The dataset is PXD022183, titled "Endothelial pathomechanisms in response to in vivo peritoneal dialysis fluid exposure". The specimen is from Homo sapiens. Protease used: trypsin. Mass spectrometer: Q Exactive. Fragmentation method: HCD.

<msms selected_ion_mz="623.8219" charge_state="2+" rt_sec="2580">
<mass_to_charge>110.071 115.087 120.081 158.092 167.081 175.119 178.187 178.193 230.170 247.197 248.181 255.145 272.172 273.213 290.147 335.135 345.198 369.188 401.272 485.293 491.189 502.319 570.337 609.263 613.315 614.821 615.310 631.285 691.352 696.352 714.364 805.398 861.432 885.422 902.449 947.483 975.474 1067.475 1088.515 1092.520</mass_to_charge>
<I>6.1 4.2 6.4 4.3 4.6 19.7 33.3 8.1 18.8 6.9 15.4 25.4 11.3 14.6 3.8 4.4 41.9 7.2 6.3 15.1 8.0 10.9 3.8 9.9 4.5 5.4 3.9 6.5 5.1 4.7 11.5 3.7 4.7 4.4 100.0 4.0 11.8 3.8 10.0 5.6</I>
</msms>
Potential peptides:
  [+229.1629]-DPNGTFNPR (confident)
Formula: C51[13C]4H84N15[15N]O17
Error: -1.0 ppm
Backbone bonds with an ion: 8 of 8
Species: Homo sapiens
Precursor neutral mass: 1245.629 Da
Residues the ladder does not order: none
Fragment matches: 120.081 imm. F, 158.092 y1-NH3, 175.119 y1, 230.170 whole tag, 255.145 y2-NH3, 272.172 y2, 345.198 b1, 369.188 y3-NH3, 613.315 b4, 614.821 parent-H2O^2+, 615.310 parent-NH3^2+, 631.285 int(PNGTFN), 691.352 y6, 696.352 b5-H2O, 714.364 b5, 805.398 y7, 861.432 b6, 885.422 y8-NH3, 902.449 y8, 947.483 a7, 975.474 b7